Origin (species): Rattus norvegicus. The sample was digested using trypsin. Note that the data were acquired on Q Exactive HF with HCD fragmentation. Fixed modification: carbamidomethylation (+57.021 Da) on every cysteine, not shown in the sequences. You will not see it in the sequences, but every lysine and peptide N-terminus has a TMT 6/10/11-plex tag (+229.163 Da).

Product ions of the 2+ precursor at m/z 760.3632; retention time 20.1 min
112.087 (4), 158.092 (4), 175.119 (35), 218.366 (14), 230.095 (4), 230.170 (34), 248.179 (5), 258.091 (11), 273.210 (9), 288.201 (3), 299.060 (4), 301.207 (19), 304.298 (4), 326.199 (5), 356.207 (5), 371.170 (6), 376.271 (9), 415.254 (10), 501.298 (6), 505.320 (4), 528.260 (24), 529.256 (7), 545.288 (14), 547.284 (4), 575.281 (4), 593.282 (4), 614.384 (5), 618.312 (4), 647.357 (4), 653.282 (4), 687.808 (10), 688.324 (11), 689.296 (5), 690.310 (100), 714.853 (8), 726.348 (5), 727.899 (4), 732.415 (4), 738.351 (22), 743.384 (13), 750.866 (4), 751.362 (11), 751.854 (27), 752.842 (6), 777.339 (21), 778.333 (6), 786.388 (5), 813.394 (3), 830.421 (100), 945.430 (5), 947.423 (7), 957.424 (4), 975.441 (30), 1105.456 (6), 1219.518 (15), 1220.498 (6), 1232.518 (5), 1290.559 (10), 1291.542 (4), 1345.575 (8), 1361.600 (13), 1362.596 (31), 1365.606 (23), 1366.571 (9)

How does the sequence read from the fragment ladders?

The precursor m/z of 760.3632 at charge 2+ translates to a neutral mass of 1518.712 Da.

y ladder, read from the C-terminal end, beginning with water plus a proton (19.018):
y1 175.119: +156.101 = R
y2 288.201: +113.082 = L/I
y4 545.288: +257.087 = a mass that would fit C(+57.02) + P, or E + Q
y6 743.384: +198.096 = a mass that would fit P + T
y7 830.421: +87.037 = S
y8 945.430: +115.009 = D
y9 1105.456: +160.026 = C(+57.02)
y10 1219.518: +114.062 = N
Final y -> MH+: 300.20 = A with the terminal +229.16

Starting from a proton (1.007), the b series reads from the N-terminus:
b1 301.207: +300.200 = A with the terminal +229.16
b2 415.254: +114.047 = N
b3 575.281: +160.027 = C(+57.02)
b4 690.310: +115.029 = D
b5 777.339: +87.029 = S
b7 975.441: +198.102 = a mass that would fit P + T
b9 1232.518: +257.077 = a mass that would fit C(+57.02) + P
Last b ion to MH+ minus water: 269.19 = a mass that would fit L/I + R

Combined: ANCDS[198.102][257.077]LR. These steps give only the mass of each gap. L = Leu or Ile.

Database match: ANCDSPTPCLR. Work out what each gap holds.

Gap 198.102 -> PT (198.100)
Gap 257.077 -> PC[Carbamidomethyl] (257.083)
Calculated mass 1518.712 Da; observed 1518.712 Da.

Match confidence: 99%
Fragment annotation: {"y1+": 175.119, "y2+": 288.201, "y4+": 545.288, "y6+": 743.384, "y7+": 830.421, "y8+": 945.430, "y9+": 1105.456, "y10+": 1219.518, "b1+": 301.207, "b2+": 415.254, "b3+": 575.281, "b4+": 690.310, "b5+": 777.339, "b7+": 975.441, "b9+": 1232.518, "y1-NH3+": 158.092, "y4-NH3+": 528.260, "y6-NH3+": 726.348, "y7-NH3+": 813.394, "b7-H2O+": 957.424, "a1+": 273.210, "a3+": 547.284, "parent-H2O++": 751.362, "parent-NH3++": 751.854, "int(PC-CO)": 230.095, "int(PC)": 258.091, "Imm-R-NH3": 112.087, "tag ion": 230.170}